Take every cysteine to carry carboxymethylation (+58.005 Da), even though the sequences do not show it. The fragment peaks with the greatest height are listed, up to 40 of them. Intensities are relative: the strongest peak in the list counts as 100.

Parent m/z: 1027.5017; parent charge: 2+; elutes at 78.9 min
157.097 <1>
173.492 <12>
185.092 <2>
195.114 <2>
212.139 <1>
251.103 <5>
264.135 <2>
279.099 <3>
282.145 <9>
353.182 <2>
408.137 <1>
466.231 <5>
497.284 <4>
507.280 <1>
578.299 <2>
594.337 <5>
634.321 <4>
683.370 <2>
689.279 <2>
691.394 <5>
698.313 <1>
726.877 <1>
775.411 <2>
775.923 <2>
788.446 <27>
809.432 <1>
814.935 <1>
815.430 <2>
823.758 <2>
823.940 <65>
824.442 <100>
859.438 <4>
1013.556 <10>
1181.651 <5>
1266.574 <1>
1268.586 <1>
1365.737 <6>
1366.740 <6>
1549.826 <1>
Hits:
1. DYEPPSPSPAPGAPPPPPQR (confident)
Matched intensity: 90% | Bond coverage: 11 of 19 | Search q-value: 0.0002 | From protein: Afadin (AFDN, P55196)
Ions assigned: 497.284 (y4), 594.337 (y5), 691.394 (y6), 788.446 (y7), 1013.556 (y10), 507.280 (y10²⁺), 1181.651 (y12), 1365.737 (y14), 683.370 (y14²⁺), 726.877 (y15²⁺), 1549.826 (y16), 775.411 (y16²⁺), 823.940 (y17²⁺), 279.099 (b2), 408.137 (b3), 689.279 (b6), 1266.574 (b13), 814.935 (y17-H2O²⁺), 815.430 (y17-NH3²⁺), 251.103 (a2), 157.097 (internal PS-CO), 185.092 (internal PS), 195.114 (internal PP), 264.135 (internal PPS-H2O), 282.145 (internal PPS), 353.182 (internal PSPA), 466.231 (internal PPSPS), 824.442 (y17²⁺ 13C), 1366.740 (y14 13C)

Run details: Source organism: Homo sapiens. Sample details: material: immortalized podocytes, streptavidin pulldown; treatment: BioID bait Rac1; genotype: nucleotide-free mutant. Proteolysis: trypsin. Mass spectrometer: Orbitrap Fusion.